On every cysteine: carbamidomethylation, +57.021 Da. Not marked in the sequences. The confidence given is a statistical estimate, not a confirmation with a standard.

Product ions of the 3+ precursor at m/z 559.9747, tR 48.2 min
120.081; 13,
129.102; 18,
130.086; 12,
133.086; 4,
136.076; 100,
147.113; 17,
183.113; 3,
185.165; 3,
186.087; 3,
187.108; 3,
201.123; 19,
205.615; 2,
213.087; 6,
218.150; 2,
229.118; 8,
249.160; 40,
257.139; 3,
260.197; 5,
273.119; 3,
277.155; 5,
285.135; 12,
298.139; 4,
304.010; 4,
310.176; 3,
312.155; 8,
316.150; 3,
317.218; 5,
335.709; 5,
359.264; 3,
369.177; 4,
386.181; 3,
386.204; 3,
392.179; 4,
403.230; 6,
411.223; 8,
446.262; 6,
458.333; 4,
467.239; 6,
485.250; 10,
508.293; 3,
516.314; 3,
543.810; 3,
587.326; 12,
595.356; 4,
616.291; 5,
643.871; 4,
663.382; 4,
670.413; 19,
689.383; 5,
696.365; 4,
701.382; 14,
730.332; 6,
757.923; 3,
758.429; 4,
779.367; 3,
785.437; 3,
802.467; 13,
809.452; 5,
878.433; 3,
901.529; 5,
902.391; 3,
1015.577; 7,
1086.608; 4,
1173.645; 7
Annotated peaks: 129.102 is y1-H2O, 130.086 is y1-NH3, 136.076 is Y immonium, 147.113 is y1, 183.113 is internal LS-H2O, 186.087 is internal AN, 201.123 is internal LS, 229.118 is internal LD, 249.160 is a2, 260.197 is y2, 273.119 is internal SAN, 277.155 is b2, 298.139 is internal DLS-H2O, 316.150 is internal DLS, 317.218 is y3, 386.204 is internal LSAN, 392.179 is b3, 446.262 is y4, 508.293 is y9(2+), 543.810 is y10(2+), 587.326 is y11(2+), 643.871 is y12(2+), 689.383 is y6, 701.382 is y13(2+), 757.923 is y14(2+), 758.429 is y14(2+) M+1, 785.437 is y7-NH3, 802.467 is y7, 901.529 is y8, 1015.577 is y9, 1086.608 is y10, 1173.645 is y11
Ranked matches:
#1 YLDLSANVLKDEGLK (almost certain)
PTMs: none
Chemical formula: C75H124N18O25
Precursor mass error: +2.2 ppm
Backbone bonds with an ion: 13 of 14
From protein: NACHT, LRR and PYD domains-containing protein 4 (NLRP4, Q96MN2)
Residues: 811-825
Observed mass: 1676.902 Da
Order taken from the database: K10-D11
Likely co-fragmented peptide: HFTVMNYDPDVVLK/3 at m/z 559.95, with 285.135 is b2, 359.264 is y3, 386.181 is b3, 458.333 is y4, 485.250 is b4, 616.291 is b5, 670.413 is y6, 730.332 is b6

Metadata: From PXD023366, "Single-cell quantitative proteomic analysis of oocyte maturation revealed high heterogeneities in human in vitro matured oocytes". The sample analysed here came from Homo sapiens. Experimental condition: material: oocyte (single cell); time: germinal vesicle stage; treatment: none (immature). Digestion of the proteins employed trypsin. Instrument: Q Exactive HF, HCD.